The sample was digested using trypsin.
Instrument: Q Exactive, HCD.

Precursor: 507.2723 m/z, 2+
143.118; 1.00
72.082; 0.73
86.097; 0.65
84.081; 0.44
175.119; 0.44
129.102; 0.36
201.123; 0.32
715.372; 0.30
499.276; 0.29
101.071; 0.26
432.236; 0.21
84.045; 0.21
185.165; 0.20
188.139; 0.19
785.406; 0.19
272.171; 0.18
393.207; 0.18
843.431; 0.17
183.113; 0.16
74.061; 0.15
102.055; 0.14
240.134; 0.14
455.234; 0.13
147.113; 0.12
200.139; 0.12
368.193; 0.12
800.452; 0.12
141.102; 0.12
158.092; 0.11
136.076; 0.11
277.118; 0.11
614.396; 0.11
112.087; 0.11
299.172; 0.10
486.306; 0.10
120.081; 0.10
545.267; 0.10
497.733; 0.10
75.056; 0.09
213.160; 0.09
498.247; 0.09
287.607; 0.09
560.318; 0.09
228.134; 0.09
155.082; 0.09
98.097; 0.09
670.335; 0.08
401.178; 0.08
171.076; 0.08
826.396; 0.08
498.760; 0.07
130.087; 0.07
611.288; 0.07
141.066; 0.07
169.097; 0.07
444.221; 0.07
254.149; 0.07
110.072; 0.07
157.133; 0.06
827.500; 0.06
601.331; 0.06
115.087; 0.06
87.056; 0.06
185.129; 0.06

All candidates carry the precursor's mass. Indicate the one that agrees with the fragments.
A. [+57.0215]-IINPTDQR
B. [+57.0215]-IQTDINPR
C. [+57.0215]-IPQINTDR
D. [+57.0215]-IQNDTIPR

Final answer: D, [+57.0215]-IQNDTIPR.

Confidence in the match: fairly high
Matched peaks: y1 = 175.119, y2 = 272.171, y4 = 486.306, y5 = 601.331, y6 = 715.372, y7 = 843.431, b2 = 299.172, y1-NH3 = 158.092, a1 = 143.118, precursor-NH3++ = 498.760, Imm-T = 74.061, Imm-Q-NH3 = 84.045, Imm-L/I = 86.097, Imm-N = 87.056, Imm-Q = 101.071, Imm-R-NH3 = 112.087